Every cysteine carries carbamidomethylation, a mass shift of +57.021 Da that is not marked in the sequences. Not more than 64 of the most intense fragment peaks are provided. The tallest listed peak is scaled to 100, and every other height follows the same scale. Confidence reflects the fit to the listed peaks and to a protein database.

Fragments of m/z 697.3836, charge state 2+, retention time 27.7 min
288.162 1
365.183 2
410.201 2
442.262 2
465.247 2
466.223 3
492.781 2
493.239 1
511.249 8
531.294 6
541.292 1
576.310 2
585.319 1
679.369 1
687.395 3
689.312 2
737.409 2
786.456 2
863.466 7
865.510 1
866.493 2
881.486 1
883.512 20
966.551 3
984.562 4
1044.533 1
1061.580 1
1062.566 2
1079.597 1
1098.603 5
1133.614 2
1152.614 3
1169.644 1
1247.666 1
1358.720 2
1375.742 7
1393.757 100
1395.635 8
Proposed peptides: {"[Glu->pyro-Glu]-ELANTPVRPTWK": "75%", "something unlisted": "25%"}
Assignments: 531.294 (y4), 687.395 (y5), 786.456 (y6), 883.512 (y7), 442.262 (y7++), 984.562 (y8), 492.781 (y8++), 1098.603 (y9), 1169.644 (y10), 585.319 (y10++), 410.201 (b4), 511.249 (b5), 863.466 (b8), 1061.580 (b10), 1247.666 (b11), 865.510 (y7-H2O), 866.493 (y7-NH3), 966.551 (y8-H2O), 541.292 (y9-NH3++), 1152.614 (y10-NH3), 576.310 (y10-H2O++), 493.239 (b5-H2O), 1044.533 (b10-NH3), 1393.757 (p), 737.409 (internal PVRPTW)

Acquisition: The sample under study is from Caulobacter vibrioides NA1000. Conditions of this sample: strain: NA1000; material: whole cells. Enzymatic digestion was performed using trypsin. Run on timsTOF Pro.